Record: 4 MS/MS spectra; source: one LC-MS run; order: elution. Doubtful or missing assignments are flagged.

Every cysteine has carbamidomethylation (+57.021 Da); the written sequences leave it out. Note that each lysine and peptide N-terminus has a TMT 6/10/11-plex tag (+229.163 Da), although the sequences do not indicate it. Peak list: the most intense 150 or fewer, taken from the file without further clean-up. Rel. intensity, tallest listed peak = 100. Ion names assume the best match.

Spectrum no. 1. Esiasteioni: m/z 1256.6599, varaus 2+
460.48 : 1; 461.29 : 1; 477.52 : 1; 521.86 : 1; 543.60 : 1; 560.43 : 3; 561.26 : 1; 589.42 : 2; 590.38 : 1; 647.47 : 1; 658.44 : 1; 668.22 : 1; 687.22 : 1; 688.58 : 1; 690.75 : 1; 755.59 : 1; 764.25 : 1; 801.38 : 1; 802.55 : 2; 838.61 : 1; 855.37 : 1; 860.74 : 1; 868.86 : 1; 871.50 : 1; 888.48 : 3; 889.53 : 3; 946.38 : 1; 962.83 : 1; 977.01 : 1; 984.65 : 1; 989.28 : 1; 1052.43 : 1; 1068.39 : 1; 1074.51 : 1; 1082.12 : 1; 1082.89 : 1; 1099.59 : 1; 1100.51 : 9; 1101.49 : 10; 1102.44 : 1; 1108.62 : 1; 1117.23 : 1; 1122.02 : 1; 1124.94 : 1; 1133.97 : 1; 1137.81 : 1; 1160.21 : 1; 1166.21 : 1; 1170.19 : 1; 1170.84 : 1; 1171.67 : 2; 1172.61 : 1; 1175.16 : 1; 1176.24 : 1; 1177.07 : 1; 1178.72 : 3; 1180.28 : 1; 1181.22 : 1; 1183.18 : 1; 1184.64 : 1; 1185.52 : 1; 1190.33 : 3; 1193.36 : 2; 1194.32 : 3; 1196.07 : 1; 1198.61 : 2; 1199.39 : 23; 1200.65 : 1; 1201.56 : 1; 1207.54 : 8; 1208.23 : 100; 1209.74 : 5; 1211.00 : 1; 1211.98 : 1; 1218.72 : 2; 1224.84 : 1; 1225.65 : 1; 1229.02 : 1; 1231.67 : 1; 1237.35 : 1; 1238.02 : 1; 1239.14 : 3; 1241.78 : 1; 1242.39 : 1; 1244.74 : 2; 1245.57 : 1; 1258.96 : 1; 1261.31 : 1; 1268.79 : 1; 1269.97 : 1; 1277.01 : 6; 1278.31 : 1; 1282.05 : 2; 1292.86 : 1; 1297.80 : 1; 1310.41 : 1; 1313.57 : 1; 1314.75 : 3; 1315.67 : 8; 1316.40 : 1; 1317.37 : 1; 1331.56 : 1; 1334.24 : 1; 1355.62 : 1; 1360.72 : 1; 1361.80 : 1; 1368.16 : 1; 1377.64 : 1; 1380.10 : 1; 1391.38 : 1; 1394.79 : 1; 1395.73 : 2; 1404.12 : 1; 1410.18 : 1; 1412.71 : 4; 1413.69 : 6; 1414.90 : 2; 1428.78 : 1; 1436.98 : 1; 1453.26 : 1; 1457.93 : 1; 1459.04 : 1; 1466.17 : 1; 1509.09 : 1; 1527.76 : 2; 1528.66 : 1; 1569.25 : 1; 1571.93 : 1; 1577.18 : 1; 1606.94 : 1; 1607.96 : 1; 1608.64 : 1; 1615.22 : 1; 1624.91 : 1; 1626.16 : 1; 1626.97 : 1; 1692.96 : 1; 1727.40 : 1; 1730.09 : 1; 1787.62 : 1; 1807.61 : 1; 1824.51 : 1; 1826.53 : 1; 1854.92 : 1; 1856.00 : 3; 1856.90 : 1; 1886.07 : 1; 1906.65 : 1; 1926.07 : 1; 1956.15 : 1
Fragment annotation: b(8) (1100.51), y(9) (1412.71), y(3) (560.43), b(6) (888.48), y(9)-H3PO4 (1314.75), y(9)-NH3 (1395.73), y(10) (1527.76), y(10) iso1 (1528.66)
Matches:
1. TEEVLSPDGSPSKS[Phospho]PSK 60%
2. TEEVLSPDGSPS[Phospho]KSPSK 20%
Same sequence; the site is what is uncertain.
Observed mass: 2511.305 Da

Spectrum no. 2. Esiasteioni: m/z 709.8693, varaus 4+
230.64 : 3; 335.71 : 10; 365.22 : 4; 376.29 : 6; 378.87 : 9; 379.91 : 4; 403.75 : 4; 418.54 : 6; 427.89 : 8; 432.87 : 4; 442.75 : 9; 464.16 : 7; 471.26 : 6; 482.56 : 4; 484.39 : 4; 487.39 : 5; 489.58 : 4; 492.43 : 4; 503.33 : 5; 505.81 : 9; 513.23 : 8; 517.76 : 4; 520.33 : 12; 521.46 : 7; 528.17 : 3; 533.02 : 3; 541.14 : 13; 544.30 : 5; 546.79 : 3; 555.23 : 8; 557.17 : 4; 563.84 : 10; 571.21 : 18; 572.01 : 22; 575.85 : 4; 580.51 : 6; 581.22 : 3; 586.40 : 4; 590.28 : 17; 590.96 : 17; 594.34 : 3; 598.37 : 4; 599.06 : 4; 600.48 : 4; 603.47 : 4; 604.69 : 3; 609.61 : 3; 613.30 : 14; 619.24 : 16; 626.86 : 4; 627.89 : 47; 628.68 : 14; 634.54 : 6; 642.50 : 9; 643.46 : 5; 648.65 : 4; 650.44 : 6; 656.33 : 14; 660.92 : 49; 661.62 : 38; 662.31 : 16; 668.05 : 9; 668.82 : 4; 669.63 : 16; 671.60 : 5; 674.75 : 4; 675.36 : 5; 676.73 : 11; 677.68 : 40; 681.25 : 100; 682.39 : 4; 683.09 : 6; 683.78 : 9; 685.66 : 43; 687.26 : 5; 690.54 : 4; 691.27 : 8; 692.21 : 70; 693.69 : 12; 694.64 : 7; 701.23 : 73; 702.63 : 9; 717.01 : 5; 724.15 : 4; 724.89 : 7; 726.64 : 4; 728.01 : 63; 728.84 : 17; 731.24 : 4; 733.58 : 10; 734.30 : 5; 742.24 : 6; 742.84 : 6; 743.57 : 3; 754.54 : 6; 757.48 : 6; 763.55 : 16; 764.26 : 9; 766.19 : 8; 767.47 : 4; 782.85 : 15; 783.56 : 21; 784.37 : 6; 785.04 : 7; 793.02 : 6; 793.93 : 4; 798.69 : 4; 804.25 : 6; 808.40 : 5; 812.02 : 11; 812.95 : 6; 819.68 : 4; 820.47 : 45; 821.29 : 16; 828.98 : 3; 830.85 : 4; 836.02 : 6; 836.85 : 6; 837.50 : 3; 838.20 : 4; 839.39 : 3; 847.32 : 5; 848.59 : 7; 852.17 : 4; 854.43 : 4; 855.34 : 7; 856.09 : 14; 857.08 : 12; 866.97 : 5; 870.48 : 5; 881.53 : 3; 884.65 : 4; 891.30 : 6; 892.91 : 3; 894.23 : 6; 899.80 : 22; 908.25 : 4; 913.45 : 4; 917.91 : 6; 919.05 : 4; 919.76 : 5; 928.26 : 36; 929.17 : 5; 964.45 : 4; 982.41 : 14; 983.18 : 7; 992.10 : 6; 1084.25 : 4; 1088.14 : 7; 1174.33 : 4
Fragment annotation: b(12)(2+) (692.21), y(12)(2+) (728.01), y(10)(2+) (627.89), y(14)(2+) (820.47), precursor-H3PO4(4+) (685.66), y(11)(2+) (677.68), y(18)(3+) (661.62), y(17)(2+) (928.26), y(16)(2+) (899.80), y(15)(3+) or y(9)(2+) (571.21), y(17)(3+) (619.24), y(13)(2+) (763.55), b(14)-H2O(2+) (782.85), b(7) (982.41), y(15)(2+) (856.09), b(13)-H3PO4(2+) (693.69), b(13)-H2O(2+) (733.58), y(2) (513.23), y(1) (376.29), b(3) (487.39), b(6) (854.43), b(5) (767.47)
Matches:
1. SLGS[Phospho]LSQGSANATVLDVAQTGGHK 70%
2. SLGSLS[Phospho]QGSANATVLDVAQTGGHK 20%
3. S[Phospho]LGSLSQGSANATVLDVAQTGGHK 10%
Same sequence; the site is what is uncertain.
Organism: Mus musculus
Observed mass: 2835.448 Da

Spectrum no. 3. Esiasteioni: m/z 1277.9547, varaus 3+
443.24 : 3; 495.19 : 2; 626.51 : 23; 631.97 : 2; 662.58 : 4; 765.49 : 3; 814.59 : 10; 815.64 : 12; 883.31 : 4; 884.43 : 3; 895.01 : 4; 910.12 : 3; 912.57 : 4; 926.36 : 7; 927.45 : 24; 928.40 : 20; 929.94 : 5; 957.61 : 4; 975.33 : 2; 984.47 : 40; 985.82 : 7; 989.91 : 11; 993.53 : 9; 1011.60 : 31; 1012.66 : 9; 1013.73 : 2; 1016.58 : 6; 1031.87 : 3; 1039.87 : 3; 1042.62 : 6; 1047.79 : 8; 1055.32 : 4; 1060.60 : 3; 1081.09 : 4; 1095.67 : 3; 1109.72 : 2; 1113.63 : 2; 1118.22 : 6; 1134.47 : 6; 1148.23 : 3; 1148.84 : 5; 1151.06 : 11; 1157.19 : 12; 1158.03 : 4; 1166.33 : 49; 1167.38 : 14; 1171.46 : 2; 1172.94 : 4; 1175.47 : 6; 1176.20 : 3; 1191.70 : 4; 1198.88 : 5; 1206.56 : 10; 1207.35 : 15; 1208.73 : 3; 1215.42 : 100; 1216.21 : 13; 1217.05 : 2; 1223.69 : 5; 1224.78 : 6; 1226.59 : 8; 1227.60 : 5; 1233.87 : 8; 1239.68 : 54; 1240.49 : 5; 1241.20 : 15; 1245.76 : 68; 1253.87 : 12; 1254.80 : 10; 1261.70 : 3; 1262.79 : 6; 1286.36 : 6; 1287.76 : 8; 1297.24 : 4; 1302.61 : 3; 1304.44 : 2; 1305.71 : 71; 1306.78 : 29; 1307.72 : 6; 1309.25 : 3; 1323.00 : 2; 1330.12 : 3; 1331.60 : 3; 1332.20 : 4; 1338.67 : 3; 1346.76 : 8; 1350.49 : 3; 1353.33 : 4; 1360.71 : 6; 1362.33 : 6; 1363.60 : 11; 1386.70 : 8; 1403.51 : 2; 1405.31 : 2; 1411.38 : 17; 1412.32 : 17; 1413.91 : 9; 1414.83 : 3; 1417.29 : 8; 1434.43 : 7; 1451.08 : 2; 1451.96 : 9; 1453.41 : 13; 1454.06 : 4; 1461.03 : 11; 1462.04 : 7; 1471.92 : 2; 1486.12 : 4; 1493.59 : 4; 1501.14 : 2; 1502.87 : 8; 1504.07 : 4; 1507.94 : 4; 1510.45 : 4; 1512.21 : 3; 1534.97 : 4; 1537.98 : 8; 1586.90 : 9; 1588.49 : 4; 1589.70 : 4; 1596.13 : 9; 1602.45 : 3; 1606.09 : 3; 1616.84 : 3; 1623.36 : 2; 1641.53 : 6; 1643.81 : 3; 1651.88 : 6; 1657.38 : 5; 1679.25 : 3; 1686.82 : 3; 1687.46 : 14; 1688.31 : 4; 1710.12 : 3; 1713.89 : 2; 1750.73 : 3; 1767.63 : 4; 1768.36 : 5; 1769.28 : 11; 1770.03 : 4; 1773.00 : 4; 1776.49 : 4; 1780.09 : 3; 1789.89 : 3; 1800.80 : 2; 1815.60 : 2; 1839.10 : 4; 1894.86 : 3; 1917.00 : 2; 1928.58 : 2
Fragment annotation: y(20)(2+) (1305.71), precursor-H3PO4(3+) (1245.76), y(15)(2+) (984.47), b(8) (1011.60), y(8) (927.45), b(4) (626.51), y(22)(2+) (1411.38), b(22)(2+) (1453.41), y(23)(2+) or b(23)-H3PO4(2+) (1461.03), y(7) (814.59), y(18)(2+) or y(19)-H3PO4(2+) (1206.56), b(8) iso1 (1012.66), y(23)-H2O(2+) (1451.96), b(14)-H3PO4 (1586.90), y(12) (1413.91), b(8)-H2O (993.53), b(21)-H2O(2+) (1386.70), b(21)-H3PO4(2+) (1346.76), y(9) (1042.62), b(7) (912.57), y(12) iso1 (1414.83)
Matches:
1. SPPDQSAVPNTPPS[Phospho]T[Phospho]PVKLEEDLPQEPTSR 45%
2. SPPDQSAVPNT[Phospho]PPST[Phospho]PVKLEEDLPQEPTSR 35%
3. SPPDQSAVPNT[Phospho]PPS[Phospho]TPVKLEEDLPQEPTSR 5%
Same sequence; the site is what is uncertain.
Organism: Mus musculus
Observed mass: 3830.842 Da

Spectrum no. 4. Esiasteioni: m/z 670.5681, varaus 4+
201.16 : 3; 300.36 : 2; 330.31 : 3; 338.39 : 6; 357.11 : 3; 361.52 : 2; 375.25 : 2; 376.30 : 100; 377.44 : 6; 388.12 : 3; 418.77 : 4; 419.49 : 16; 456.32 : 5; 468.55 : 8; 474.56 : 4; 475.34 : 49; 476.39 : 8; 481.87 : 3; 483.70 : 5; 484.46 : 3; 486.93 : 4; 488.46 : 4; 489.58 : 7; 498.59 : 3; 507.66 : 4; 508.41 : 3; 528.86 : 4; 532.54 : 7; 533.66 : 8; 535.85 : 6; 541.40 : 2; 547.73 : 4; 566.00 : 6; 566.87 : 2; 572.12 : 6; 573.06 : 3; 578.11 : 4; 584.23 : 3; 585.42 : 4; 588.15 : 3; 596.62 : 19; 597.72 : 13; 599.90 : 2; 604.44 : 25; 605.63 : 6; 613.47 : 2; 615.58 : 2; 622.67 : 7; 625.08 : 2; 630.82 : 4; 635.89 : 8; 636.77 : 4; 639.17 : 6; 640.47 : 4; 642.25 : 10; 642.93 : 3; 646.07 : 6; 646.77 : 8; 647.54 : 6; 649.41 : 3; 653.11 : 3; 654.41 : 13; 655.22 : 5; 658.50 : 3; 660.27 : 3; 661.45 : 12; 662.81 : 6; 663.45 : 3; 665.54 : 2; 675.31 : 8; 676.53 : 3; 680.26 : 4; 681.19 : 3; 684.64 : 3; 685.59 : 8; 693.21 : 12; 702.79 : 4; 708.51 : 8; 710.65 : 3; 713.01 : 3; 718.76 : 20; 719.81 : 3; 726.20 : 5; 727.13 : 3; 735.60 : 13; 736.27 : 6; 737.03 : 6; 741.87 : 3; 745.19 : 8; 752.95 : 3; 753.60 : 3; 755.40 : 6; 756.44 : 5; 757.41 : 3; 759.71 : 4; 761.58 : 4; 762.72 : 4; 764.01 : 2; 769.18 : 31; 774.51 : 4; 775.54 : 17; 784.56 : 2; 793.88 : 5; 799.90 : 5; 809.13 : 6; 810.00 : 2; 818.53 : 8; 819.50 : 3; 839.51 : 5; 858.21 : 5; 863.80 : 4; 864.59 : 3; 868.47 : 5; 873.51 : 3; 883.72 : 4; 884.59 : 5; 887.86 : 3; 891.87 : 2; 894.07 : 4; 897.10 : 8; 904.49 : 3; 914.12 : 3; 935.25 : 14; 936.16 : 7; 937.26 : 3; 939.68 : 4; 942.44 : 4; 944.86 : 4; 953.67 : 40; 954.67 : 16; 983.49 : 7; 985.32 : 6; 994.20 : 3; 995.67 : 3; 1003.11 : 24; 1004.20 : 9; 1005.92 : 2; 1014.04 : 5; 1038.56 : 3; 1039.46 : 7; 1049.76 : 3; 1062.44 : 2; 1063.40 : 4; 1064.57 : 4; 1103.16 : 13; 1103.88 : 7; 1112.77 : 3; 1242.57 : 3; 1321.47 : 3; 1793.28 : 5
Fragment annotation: y(1) (376.30), y(2) (475.34), b(13)(2+) (953.67), y(3) (604.44), b(14)(2+) (1003.11), b(9)(2+) (718.76), b(10)(2+) (775.54), b(5)-H3PO4(2+) (419.49), b(5) (935.25), b(16)(2+) (1103.16), y(11)-H2O(2+) (735.60), b(8)(2+) (661.45), b(5) iso1 (936.16), y(3) iso1 (605.63), y(1) iso1 (377.44), y(5) (774.51), b(6) (1063.40), b(8) (1321.47)
Matches:
1. MDS[Phospho]YEQEEDIDQIVAEVK 80%
2. MDSY[Phospho]EQEEDIDQIVAEVK 20%
Same sequence; the site is what is uncertain.
Organism: Mus musculus
Observed mass: 2678.243 Da

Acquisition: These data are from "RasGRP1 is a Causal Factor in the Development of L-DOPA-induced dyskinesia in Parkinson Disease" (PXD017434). Taxon: Mus musculus. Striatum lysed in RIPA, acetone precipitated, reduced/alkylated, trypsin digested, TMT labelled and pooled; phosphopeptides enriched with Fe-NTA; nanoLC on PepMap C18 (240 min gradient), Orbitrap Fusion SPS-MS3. Experimental condition: material: striatum; treatment: L-DOPA; extract: phosphopeptide enrichment (Fe-NTA). Digestion of the proteins employed trypsin. Spectra were recorded on Orbitrap Fusion using CID fragmentation. MS2 resolution: low (0.5 m/z tolerance).